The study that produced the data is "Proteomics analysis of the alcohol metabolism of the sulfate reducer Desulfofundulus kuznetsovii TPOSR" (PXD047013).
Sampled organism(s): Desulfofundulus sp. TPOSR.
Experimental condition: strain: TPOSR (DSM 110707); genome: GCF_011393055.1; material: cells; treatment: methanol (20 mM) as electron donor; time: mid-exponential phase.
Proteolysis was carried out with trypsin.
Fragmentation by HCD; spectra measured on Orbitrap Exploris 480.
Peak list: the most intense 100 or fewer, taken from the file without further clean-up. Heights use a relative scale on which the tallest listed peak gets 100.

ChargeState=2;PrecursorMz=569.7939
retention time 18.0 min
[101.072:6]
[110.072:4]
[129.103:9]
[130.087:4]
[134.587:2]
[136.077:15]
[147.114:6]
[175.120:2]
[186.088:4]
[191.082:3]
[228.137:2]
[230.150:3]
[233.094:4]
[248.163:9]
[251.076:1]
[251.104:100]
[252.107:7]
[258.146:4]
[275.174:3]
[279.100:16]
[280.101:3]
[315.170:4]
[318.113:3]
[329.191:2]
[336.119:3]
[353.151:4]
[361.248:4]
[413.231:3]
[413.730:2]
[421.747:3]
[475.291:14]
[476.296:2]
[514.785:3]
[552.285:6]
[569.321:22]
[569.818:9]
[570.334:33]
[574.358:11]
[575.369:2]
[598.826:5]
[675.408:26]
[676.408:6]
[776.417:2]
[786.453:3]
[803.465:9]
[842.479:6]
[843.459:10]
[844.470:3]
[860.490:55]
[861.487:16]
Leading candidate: DYGQTVNLTK (0.99)
Elemental formula: C49H79N13O18 | Monoisotopic mass: 1137.5666 Da | Precursor mass error: +5.8 ppm | Bonds covered: 8 of 9 | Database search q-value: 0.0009 | Source protein: Metallo-beta-lactamase family protein (SAMN02745219_00658, A0A1M6CFG6) | Neutral mass: 1137.573 Da | Order not fixed by the main ion series: D1-Y2
Ion assignments: y1 147.114, y2 248.163, y3 361.248, y4 475.291, y5 574.358, y6 675.408, y7 803.465, y8 860.490, b2 279.100, b3 336.119, y1-H2O 129.103, y1-NH3 130.087, y2-H2O 230.150, y7-NH3 786.453, y8-H2O 842.479, y8-NH3 843.459, y8-H2O++ 421.747, b3-H2O 318.113, a2 251.104, GQ internal 186.088, NL internal 228.137, TVN internal 315.170, Imm-Q 101.072, Imm-Y 136.077, a2 13C 252.107, b2 13C 280.101, y4 13C 476.296, y6 13C 676.408, y8 13C 861.487